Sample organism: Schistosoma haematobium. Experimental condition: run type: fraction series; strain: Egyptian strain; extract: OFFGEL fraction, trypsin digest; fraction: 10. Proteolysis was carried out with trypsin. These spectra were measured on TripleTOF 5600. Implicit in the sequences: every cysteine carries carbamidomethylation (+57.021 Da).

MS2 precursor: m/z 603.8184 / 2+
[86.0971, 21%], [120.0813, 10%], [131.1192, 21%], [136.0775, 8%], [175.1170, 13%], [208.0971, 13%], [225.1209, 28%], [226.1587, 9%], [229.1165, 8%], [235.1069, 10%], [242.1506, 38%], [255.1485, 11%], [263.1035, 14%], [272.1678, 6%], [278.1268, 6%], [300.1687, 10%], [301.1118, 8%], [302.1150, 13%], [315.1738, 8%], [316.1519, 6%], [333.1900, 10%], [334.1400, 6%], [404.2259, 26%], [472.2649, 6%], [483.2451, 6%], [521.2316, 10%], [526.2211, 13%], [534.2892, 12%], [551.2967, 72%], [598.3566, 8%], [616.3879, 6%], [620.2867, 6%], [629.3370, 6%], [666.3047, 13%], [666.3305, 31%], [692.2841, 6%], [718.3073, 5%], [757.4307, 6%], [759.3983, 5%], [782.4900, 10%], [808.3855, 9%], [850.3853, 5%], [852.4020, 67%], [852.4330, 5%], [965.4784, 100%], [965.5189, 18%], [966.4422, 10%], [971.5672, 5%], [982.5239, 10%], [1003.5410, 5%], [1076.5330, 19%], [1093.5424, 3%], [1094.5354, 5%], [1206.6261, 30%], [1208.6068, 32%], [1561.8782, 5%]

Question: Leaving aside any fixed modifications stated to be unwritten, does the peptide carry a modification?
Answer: No modification to report.

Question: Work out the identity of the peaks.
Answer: 175.1170 = y1 +R; 333.1900 = y3 +TG; 404.2259 = y4 +A; 551.2967 = y5 +F; 666.3305 = y6 +D; 852.4020 = y7 +W; 965.4784 = y8 +L; 483.2451 = y8^2; 1093.5424 = y9 +Q; 242.1506 = b2 +LQ; 315.1738 = y3-18; 1076.5330 = y9-17; 225.1209 = b2-17; 1206.6261 = precursor; 235.1069 = int(DF-28); 263.1035 = int(DF); 300.1687 = int(LW); 302.1150 = int(WD); 334.1400 = int(DFA); 86.0971 = Imm-L/I; 120.0813 = Imm-F

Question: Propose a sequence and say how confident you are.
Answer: LQLWDFATGR, 99%

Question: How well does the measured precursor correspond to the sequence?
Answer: The error is +2.4 ppm relative to the theoretical m/z of 603.8169.

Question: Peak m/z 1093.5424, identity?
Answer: The peak at m/z 1093.5424 belongs to y9, i.e. the last 9 residues (QLWDFATGR), charge 1+.

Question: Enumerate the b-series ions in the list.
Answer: b2.

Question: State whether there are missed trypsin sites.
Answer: No missed cleavages.